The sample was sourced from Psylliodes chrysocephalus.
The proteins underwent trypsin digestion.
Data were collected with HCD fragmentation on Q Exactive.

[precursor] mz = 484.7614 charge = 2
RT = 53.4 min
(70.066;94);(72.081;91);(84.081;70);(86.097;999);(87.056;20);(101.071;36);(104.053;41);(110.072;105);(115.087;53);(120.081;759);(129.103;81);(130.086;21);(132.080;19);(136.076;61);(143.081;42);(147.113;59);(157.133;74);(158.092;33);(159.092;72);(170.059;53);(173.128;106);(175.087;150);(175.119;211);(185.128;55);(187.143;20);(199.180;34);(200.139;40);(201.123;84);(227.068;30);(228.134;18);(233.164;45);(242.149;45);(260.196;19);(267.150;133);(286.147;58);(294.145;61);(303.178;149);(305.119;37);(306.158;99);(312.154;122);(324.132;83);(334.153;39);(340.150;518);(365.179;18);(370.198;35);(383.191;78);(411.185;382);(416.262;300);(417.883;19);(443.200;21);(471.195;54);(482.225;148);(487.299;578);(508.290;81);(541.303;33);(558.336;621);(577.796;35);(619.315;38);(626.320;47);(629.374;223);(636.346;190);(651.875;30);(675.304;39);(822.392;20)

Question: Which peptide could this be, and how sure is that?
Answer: (-17.03)-QDLAAALQR [99%]

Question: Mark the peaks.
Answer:
  86.097 immonium L/I
  558.336 y5
  487.299 y4
  340.150 b3
  411.185 b4
  416.262 y3
  629.374 y6
  175.119 y1
  303.178 y2
  482.225 b5
  312.154 a3
  383.191 a4
  157.133 int(LA-28)
  286.147 y2-17
  185.128 int(LA)
  115.087 int(AA-28)
  242.149 int(LQ)
  143.081 int(AA)
  101.071 immonium Q
  158.092 y1-17
  227.068 b2

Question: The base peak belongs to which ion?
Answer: The signal at m/z 86.097 corresponds to immonium L/I, namely the immonium ion of leucine or isoleucine.

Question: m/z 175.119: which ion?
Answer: Peak at m/z 175.119, assigned y1: the last residue (R), charge 1+.

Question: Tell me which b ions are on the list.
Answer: b2, b3, b4 and b5.